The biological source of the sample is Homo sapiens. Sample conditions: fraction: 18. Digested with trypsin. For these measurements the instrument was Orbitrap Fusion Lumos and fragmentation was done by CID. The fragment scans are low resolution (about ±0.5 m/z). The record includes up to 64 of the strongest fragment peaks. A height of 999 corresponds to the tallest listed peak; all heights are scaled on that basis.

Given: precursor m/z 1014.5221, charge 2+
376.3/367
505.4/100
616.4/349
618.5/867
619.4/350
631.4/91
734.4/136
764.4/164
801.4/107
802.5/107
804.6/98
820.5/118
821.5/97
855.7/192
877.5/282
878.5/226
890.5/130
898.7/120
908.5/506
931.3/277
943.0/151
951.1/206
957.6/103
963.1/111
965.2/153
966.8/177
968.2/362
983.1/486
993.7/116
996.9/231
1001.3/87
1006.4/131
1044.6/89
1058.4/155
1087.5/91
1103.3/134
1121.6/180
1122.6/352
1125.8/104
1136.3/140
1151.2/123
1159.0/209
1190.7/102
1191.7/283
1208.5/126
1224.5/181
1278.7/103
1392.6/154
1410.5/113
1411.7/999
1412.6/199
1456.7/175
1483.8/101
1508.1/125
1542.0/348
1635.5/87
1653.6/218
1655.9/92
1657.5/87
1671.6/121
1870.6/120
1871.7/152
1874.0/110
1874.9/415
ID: [TMT6plex]-EEQFNMLSSDLEK[TMT6plex], 0.99
Calculated mass: 2027.0287 Da; Precursor error: +0.5 ppm; Intensity explained: 24%; Source protein: CAP-Gly domain-containing linker protein 1 (CLIP1, P30622); Location: 885-897; Measured neutral mass: 2027.030 Da; Residues whose order the peaks leave open: E1-Q3, F4-N5, M6-L7, S9-D10
Explained peaks:
y(1)+	376.3
y(2)+	505.4
b(3)+	616.4
y(3)+	618.5
y(3)+ isotope	619.4
y(5)+	820.5
b(5)+	877.5
y(6)-NH3+	890.5
b(7)+	1121.6
b(8)-H2O+	1190.7
b(8)+	1208.5
b(9)-NH3+	1278.7